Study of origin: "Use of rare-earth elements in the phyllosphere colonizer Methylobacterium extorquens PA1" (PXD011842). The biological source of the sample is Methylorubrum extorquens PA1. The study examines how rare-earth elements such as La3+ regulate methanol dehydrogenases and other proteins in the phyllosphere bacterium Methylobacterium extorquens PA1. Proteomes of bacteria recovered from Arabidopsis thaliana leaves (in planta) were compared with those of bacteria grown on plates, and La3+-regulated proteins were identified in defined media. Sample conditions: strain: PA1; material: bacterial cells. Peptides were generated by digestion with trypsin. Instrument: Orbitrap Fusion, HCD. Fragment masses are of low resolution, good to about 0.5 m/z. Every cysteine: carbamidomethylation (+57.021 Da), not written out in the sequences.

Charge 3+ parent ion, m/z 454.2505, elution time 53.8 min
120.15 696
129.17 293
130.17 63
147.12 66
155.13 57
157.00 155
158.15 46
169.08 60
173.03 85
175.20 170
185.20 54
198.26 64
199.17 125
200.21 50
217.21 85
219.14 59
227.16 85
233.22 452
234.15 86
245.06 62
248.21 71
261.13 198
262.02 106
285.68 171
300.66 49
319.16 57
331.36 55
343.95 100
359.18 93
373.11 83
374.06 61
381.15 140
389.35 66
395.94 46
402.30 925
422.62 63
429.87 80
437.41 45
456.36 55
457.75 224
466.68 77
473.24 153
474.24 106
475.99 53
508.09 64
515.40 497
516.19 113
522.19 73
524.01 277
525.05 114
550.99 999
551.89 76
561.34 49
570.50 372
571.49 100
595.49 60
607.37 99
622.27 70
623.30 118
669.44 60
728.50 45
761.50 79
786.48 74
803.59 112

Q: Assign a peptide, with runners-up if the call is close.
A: FLAPEPFEVRR
Assignment confidence: 0.99
Close rivals: -

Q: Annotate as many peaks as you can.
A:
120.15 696 F immonium
129.17 293 n/a
130.17 63 n/a
147.12 66 n/a
155.13 57 n/a
157.00 155 n/a
158.15 46 n/a
169.08 60 n/a
173.03 85 n/a
175.20 170 y1
185.20 54 n/a
198.26 64 n/a
199.17 125 n/a
200.21 50 n/a
217.21 85 n/a
219.14 59 n/a
227.16 85 n/a
233.22 452 a2
234.15 86 n/a
245.06 62 n/a
248.21 71 n/a
261.13 198 b2
262.02 106 n/a
285.68 171 n/a
300.66 49 n/a
319.16 57 n/a
331.36 55 y2
343.95 100 n/a
359.18 93 n/a
373.11 83 n/a
374.06 61 n/a
381.15 140 n/a
389.35 66 n/a
395.94 46 n/a
402.30 925 n/a
422.62 63 n/a
429.87 80 n/a
437.41 45 n/a
456.36 55 n/a
457.75 224 n/a
466.68 77 n/a
473.24 153 n/a
474.24 106 n/a
475.99 53 n/a
508.09 64 n/a
515.40 497 y8^2+
516.19 113 n/a
522.19 73 n/a
524.01 277 n/a
525.05 114 n/a
550.99 999 y9^2+
551.89 76 n/a
561.34 49 n/a
570.50 372 n/a
571.49 100 n/a
595.49 60 n/a
607.37 99 y10^2+
622.27 70 n/a
623.30 118 n/a
669.44 60 n/a
728.50 45 n/a
761.50 79 n/a
786.48 74 n/a
803.59 112 y6

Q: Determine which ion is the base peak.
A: For m/z 550.99, the assignment is y9^2+: the last 9 residues (APEPFEVRR), charge 2+.